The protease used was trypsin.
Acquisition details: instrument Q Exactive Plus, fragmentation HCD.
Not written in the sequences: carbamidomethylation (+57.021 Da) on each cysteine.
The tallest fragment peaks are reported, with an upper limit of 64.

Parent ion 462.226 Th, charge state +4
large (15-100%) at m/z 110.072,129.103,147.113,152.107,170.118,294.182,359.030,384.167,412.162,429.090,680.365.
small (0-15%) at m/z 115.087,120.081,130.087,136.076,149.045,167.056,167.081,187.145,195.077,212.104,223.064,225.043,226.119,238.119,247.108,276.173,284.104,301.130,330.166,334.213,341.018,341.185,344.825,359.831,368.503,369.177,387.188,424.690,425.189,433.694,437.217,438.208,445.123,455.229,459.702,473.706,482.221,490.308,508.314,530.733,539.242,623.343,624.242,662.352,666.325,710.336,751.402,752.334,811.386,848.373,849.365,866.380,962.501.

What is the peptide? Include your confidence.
{"EYHPDKNPNAGDK[+86.0368]FK": "90%"}

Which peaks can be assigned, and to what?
{"y1": 147.11, "y2": 294.18, "y3": 508.31, "y4": 623.34, "y5": 680.37, "y6": 751.40, "y8": 962.50, "y1-H2O": 129.10, "y1-NH3": 130.09, "y2-H2O": 276.17, "y3-H2O": 490.31, "y5-H2O": 662.35, "b3-H2O": 412.16, "b5-H2O": 624.24, "b6-H2O": 752.33, "b7-H2O": 866.38, "b7-H2O++": 433.69, "b8-H2O++": 482.22, "b9-H2O++": 539.24, "int. PDK": 341.19, "int. GDK[+86.0368]": 387.19, "int. PDKN": 455.23, "int. PDKNPN": 666.33, "Imm-H": 110.07, "Imm-F": 120.08, "Imm-Y": 136.08}

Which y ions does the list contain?
y1, y2, y3, y4, y5, y6 and y8.

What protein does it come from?
DnaJ homolog subfamily A member 2 (Dnaja2, Q9QYJ0), residues 34 to 48.